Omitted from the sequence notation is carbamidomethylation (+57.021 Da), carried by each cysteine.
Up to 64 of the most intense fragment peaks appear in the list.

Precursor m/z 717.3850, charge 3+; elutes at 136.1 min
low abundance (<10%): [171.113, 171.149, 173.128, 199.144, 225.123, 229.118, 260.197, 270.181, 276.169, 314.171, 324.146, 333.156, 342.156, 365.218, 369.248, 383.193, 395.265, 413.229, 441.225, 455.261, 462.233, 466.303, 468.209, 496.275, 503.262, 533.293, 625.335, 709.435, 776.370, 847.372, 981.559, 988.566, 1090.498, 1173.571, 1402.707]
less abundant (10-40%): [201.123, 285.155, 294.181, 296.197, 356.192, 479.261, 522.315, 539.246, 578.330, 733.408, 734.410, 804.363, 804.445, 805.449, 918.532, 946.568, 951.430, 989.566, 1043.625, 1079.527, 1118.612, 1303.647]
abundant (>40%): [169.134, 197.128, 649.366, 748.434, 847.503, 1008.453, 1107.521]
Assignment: (-17.03)-QIENAQHFGVPVVVAVNAFK, probability 0.99
PTMs: cyclisation to pyroglutamate on the N-terminus
Monoisotopic mass: 2149.1320 Da
Intensity explained: 76%
Cleavages seen: 15 of 19
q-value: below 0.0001
Residues whose order the peaks leave open: Q1-I2, E3-N4, Q6-H7, F19-K20
Peaks accounted for:
- 294.181: y2
- 365.218: y3
- 479.261: y4
- 578.330: y5
- 649.366: y6
- 748.434: y7
- 847.503: y8
- 946.568: y9
- 1043.625: y10
- 522.315: y10++
- 225.123: b2
- 468.209: b4
- 539.246: b5
- 804.363: b7
- 951.430: b8
- 1008.453: b9
- 1107.521: b10
- 1303.647: b12
- 1402.707: b13
- 276.169: y2-H2O
- 462.233: y4-NH3
- 1090.498: b10-NH3
- 197.128: a2
- 776.370: a7
- 1079.527: a10
- 171.113: int(VA)
- 171.149: int(VV-CO)
- 199.144: int(VV)
- 270.181: int(VVA)
- 285.155: int(AVN)
- 296.197: int(VPV)
- 333.156: int(NAF)
- 342.156: int(HFG)
- 356.192: int(AVNA)
- 369.248: int(VVVA)
- 395.265: int(VPVV)
- 441.225: int(HFGV)
- 466.303: int(PVVVA)
Probable co-eluting peptide: LSIEALASLTGDLK/2 at m/z 715.91, with b2 201.123, y2 260.197, y5 533.293, y7 733.408, y8 804.445, y10 988.566

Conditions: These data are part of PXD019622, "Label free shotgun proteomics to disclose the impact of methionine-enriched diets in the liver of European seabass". This one is from Dicentrarchus labrax. Conditions of this sample: material: liver; time: 85 days of feeding. Enzymatic digestion was performed using trypsin. Data were collected on Q Exactive.